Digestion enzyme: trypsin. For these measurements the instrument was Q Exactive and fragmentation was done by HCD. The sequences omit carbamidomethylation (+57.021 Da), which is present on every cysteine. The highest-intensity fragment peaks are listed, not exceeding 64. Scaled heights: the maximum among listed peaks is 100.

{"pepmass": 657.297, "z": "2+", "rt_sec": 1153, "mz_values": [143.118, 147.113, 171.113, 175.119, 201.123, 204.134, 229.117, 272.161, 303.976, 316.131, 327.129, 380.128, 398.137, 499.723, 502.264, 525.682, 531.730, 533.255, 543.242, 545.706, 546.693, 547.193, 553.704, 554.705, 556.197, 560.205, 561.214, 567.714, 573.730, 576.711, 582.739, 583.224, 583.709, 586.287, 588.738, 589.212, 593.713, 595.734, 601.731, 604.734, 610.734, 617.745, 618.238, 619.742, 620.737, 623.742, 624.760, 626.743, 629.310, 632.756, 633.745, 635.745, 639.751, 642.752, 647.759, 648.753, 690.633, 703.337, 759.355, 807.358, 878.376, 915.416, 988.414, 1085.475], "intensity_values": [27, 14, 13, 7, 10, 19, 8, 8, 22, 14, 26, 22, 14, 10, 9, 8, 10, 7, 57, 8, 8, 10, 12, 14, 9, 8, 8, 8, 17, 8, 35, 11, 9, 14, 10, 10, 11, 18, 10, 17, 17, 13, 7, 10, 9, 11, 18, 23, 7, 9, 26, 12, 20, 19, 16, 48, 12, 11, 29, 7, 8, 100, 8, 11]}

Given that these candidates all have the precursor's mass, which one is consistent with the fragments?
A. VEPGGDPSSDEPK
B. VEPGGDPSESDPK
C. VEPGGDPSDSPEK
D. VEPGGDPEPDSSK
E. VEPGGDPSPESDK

Answer: D
Matched b and y fragment ions: 6 for A, 6 for B, 6 for C, 8 for D and 6 for E.

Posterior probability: 99%
Fragment annotation:
  543.242 y11++
  759.355 y7
  147.113 y1
  1085.475 y11
  201.123 a2
  229.117 b2
  878.376 b9
  988.414 y10
  533.255 y5